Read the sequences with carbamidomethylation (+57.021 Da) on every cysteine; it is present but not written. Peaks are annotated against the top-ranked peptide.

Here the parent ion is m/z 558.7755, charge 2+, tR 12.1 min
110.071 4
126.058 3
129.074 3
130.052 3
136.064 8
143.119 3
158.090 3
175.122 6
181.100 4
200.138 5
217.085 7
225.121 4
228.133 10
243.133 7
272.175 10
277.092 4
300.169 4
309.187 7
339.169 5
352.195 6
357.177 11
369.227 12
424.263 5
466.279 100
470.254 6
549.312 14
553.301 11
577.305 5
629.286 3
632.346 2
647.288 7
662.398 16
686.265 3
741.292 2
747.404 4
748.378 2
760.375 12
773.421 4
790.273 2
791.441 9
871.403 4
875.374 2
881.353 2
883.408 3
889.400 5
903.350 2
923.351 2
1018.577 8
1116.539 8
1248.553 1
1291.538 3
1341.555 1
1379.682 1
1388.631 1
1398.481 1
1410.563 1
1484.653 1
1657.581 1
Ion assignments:
ion	m/z
y1-NH3	158.090
y1	175.122
a3	200.138
b3	228.133
internal LE	243.133
y2	272.175
b4-H2O	339.169
y3-NH3	352.195
b4	357.177
y3	369.227
y4	466.279
b5	470.254
y5-H3PO4	549.312
b6-H3PO4	553.301
y5-H2O	629.286
y5	647.288
y6-H3PO4	662.398
b8-H3PO4	747.404
y6	760.375
y7-H3PO4	791.441
y7-H2O	871.403
p	1116.539
Candidates:
- GGLELT[+79.9663]PPPR: 99%
PTMs: phosphorylation on T6; Calculated monoisotopic mass: 1115.5376 Da; Error: -1.1 ppm; Share of listed intensity explained: 69%; Order not fixed by the main ion series: G1-L3

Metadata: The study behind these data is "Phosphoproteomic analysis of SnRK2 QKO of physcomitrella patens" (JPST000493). Conditions of this sample: organism: Physcomitrella patens. Proteolytic enzyme: trypsin. Spectra from TripleTOF 5600.